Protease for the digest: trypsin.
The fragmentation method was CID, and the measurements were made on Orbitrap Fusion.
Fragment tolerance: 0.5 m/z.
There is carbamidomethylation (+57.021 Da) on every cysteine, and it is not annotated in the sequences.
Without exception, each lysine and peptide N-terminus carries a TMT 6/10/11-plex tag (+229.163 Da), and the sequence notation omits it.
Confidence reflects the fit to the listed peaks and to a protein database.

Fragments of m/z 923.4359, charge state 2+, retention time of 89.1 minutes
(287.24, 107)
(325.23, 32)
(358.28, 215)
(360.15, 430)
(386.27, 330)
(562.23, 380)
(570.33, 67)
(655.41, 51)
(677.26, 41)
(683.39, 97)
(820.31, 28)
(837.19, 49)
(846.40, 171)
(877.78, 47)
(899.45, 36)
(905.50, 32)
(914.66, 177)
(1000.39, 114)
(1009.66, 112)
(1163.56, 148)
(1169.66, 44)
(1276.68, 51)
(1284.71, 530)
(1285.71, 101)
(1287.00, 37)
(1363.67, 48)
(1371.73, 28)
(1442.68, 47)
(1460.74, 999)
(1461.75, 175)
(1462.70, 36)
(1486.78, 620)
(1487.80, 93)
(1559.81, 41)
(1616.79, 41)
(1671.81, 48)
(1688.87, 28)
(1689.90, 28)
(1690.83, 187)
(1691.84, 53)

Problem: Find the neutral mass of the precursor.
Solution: Taking the proton mass 1.00728 off the m/z and then multiplying by 2 gives 1844.857 Da.

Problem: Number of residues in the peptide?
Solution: Peptide length = 14 residues.

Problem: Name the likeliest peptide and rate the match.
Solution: GVPSLYYCDSDGQR
ID confidence: 99%

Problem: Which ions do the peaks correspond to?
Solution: y(3) at 360.15, y(5) at 562.23, y(6) at 677.26, y(7) at 837.19, y(8) at 1000.39, y(9) at 1163.56, y(10) at 1276.68, y(11) at 1363.67, y(12) at 1460.74, y(13) at 1559.81, b(1) at 287.24, b(2) at 386.27, b(4) at 570.33, b(5) at 683.39, b(6) at 846.40, b(7) at 1009.66, b(8) at 1169.66, b(9) at 1284.71, b(10) at 1371.73, b(11) at 1486.78, b(13) at 1671.81, y(7)-17 at 820.31, y(12)-18 at 1442.68, a(2) at 358.28, a(5) at 655.41, parent-18^2 at 914.66, b(9) iso1 at 1285.71, y(12) iso1 at 1461.75, b(11) iso1 at 1487.80